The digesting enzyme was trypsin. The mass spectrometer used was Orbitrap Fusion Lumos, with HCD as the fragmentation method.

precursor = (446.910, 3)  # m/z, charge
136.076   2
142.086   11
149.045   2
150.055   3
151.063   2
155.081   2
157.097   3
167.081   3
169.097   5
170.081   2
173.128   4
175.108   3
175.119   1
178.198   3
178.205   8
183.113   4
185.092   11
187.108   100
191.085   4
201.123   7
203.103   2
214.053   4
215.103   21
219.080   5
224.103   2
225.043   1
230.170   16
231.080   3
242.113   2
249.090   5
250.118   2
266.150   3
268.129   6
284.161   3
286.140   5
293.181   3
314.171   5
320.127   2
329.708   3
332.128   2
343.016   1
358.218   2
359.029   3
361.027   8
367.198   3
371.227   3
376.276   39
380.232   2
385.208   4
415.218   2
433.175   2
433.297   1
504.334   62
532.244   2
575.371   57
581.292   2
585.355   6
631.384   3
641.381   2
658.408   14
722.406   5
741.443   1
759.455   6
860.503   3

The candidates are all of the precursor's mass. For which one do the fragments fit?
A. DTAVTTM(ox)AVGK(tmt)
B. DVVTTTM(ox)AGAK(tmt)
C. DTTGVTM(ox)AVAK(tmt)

DVVTTTM(ox)AGAK(tmt), labeled B. Matched b and y ions per candidate: 2 for A, 7 for B and 1 for C.

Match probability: 99%
Peaks accounted for:
187.108 a2
504.334 y3
575.371 y4
376.276 y1
215.103 b2
230.170 tag ion
658.408 y5-CH4SO
185.092 int. TT-H2O
201.123 int. VT
759.455 y6-CH4SO
722.406 y5
249.090 int. TM(ox)
219.080 int. M(ox)A
314.171 b3
191.085 int. M(ox)A-CO
173.128 int. VT-CO
183.113 int. VT-H2O
231.080 int. TM(ox)-H2O
860.503 y7-CH4SO
175.108 int. TT-CO
415.218 b4
320.127 int. TM(ox)A
203.103 int. TT